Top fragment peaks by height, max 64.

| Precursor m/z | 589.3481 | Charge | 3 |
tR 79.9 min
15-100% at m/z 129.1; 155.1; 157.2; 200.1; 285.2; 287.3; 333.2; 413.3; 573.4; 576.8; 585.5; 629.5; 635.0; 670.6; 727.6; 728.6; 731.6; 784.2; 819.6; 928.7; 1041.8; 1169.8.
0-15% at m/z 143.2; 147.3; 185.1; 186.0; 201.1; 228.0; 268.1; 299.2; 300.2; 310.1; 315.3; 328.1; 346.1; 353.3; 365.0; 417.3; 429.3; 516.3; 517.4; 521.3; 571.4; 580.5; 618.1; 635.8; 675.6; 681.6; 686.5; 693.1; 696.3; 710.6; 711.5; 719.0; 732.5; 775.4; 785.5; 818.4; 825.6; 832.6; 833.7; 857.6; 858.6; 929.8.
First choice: GAALNAVQIAEVLVNRK
Assignment confidence: 99%
Mods: none
Error: +0.8 ppm
Matched intensity: 59%
Backbone bonds with an ion: 14 of 16
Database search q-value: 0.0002
Residues the ladder does not order: G1-A2, N15-R16
Peak annotations: y1 at 147.3, y3 at 417.3, y4 at 516.3, y5 at 629.5, y5^2 at 315.3, y6 at 728.6, y6^2 at 365.0, y7 at 857.6, y7^2 at 429.3, y8 at 928.7, y9 at 1041.8, y10 at 1169.8, y10^2 at 585.5, y11^2 at 635.0, y12^2 at 670.6, y13^2 at 727.6, y14^2 at 784.2, y15^2 at 819.6, b2 at 129.1, b3 at 200.1, b4^2 at 157.2, b7^2 at 299.2, b14^2 at 675.6, y6-18 at 710.6, b7-17 at 580.5, y2-18 or a4 at 285.2, y7 13C at 858.6, y8 13C at 929.8

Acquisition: Sample species: Methylorubrum extorquens PA1. Sample conditions: strain: PA1; material: bacterial cells. The peptides come from proteins digested with trypsin. Mass spectrometer Orbitrap Fusion, fragmentation HCD. MS2 resolution: low (0.5 m/z tolerance).